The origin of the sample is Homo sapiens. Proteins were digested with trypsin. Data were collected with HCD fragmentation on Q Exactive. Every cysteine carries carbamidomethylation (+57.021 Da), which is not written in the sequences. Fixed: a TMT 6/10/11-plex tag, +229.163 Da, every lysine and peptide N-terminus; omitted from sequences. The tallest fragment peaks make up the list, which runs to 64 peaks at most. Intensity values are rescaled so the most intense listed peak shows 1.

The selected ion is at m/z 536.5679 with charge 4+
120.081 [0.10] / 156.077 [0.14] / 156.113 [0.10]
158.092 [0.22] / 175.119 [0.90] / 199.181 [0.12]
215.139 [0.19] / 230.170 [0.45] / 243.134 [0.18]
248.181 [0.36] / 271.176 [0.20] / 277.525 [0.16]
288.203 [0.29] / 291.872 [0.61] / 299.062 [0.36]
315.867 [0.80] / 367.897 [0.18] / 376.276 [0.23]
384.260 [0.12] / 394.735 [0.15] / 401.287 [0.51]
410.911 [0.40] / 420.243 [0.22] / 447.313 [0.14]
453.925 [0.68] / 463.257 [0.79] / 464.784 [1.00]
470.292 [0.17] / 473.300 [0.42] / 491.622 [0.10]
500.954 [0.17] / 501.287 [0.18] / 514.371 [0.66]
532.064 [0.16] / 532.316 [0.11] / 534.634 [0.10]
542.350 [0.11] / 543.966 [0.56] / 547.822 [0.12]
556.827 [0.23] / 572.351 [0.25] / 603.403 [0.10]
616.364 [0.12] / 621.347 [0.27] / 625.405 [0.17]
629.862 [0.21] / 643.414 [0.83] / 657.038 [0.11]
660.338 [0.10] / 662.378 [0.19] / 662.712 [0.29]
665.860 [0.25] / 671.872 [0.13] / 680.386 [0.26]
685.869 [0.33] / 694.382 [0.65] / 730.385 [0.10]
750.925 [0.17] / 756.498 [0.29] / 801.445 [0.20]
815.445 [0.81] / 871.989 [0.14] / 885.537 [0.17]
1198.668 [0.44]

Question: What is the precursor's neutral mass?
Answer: 2142.242 Da, calculated as (m/z − 1.00728) × 4.

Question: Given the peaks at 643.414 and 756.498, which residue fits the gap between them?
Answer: Observed difference: 113.084. Matching residue: leucine or isoleucine (L/I). Residue mass: 113.084.

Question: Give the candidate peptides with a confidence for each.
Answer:
#1 SKRDPSEEIEILLR	almost certain, 99%

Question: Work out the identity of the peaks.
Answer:
* 175.119 = y1 +R
* 288.203 = y2 +L
* 401.287 = y3 +L
* 514.371 = y4 +I
* 643.414 = y5 +E
* 756.498 = y6 +I
* 885.537 = y7 +E
* 1198.668 = y10 +PSE
* 277.525 = b3^3+ +SKR
* 473.300 = b4^2+ +D
* 315.867 = b4^3+
* 629.862 = b7^2+ +PSE
* 420.243 = b7^3+
* 694.382 = b8^2+ +E
* 463.257 = b8^3+
* 750.925 = b9^2+ +I
* 500.954 = b9^3+
* 815.445 = b10^2+ +E
* 543.966 = b10^3+
* 871.989 = b11^2+ +I
* 158.092 = y1-NH3
* 271.176 = y2-NH3
* 384.260 = y3-NH3
* 625.405 = y5-H2O
* 464.784 = b4-NH3^2+
* 556.827 = b6-NH3^2+
* 621.347 = b7-NH3^2+
* 685.869 = b8-NH3^2+
* 532.064 = p-H2O^4+
* 532.316 = p-NH3^4+
* 215.139 = internal EI-CO
* 243.134 = internal EI
* 230.170 = tag ion
* 501.287 = b9^3+ 13C

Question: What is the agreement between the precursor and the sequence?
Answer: Compared with the calculated m/z (536.5676), the error amounts to +0.5 ppm.

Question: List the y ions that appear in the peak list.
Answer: y1, y2, y3, y4, y5, y6, y7 and y10.

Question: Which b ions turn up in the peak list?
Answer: b3, b4, b7, b8, b9, b10 and b11.

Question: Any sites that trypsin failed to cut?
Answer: Yes; the enzyme missed 2, after K2 and R3.